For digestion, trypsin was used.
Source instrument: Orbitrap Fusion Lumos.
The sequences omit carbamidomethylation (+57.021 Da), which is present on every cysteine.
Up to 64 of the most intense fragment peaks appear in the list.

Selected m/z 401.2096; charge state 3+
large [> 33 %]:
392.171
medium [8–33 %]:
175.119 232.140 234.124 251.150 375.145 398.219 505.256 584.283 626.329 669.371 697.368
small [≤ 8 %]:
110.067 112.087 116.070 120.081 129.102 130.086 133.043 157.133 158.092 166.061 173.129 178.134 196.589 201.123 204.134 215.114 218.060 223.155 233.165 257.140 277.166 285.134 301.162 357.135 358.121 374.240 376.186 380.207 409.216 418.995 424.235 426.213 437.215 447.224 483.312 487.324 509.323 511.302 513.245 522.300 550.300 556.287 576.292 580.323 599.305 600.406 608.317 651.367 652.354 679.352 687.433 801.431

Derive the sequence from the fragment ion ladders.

Neutral mass 1200.607 Da (precursor m/z 401.2096, 3+).

In the y series, reading runs from the C-terminus and begins at water plus a proton (19.018):
y1 175.119: +156.101 = R
y2 232.140: +57.021 = G
y3 392.171: +160.031 = C(+57.02)
y4 505.256: +113.085 = L/I
y5 576.292: +71.036 = A
Subtracting the last y ion from MH+: 625.32 = a gap, not read here

b series read N-terminus first; origin at a proton (1.007):
b2 251.150: +250.143 = a gap (could be H + L/I, in either order)
b3 398.219: +147.069 = F
b4 511.302: +113.083 = L/I
b5 626.329: +115.027 = D
b6 697.368: +71.039 = A

Putting the steps together: <gap 250.143>FLDALCGR. This is not a full sequence. Any L could be I.

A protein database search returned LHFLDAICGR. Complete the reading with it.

LH weighs 250.143, for the gap of 250.143.
The whole peptide comes to 1200.607 Da, against 1200.607 measured.

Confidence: 99%
Explained peaks: 175.119 is y1, 232.140 is y2, 392.171 is y3, 196.589 is y3(2+), 505.256 is y4, 576.292 is y5, 251.150 is b2, 398.219 is b3, 511.302 is b4, 626.329 is b5, 697.368 is b6, 158.092 is y1-NH3, 215.114 is y2-NH3, 375.145 is y3-NH3, 380.207 is b3-H2O, 608.317 is b5-H2O, 679.352 is b6-H2O, 223.155 is a2, 669.371 is a6, 218.060 is internal CG, 257.140 is internal HF-CO, 285.134 is internal HF, 376.186 is internal FLD, 447.224 is internal FLDA, 513.245 is internal HFLD, 112.087 is Imm-R-NH3, 120.081 is Imm-F, 133.043 is Imm-C(cam)